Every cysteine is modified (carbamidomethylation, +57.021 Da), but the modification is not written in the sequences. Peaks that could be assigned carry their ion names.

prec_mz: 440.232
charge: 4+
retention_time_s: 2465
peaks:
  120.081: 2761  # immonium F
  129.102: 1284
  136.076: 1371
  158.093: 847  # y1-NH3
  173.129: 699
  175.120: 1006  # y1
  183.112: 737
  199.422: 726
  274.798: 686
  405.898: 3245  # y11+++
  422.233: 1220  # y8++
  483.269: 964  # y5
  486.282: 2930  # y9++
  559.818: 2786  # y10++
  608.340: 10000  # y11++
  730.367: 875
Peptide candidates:
- INAEDPFKGFRPGPGR	90%
Calculated monoisotopic mass: 1756.9009 Da
Backbone bonds with an ion: 6 of 15
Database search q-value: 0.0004
Measured neutral mass: 1756.899 Da
Stretches of unproven order: I1-D5, G9-R11, P12-G15

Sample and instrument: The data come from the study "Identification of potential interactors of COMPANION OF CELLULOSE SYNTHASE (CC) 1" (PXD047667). The sample comes from Arabidopsis thaliana. Conditions of this sample: material: seedlings; time: 10 days growth; medium: liquid half-strength Murashige and Skoog with 1% sucrose; extract: microsomal fraction, anti-GFP immunoprecipitation. Enzyme used for proteolysis: trypsin. Acquired on Q Exactive HF with HCD.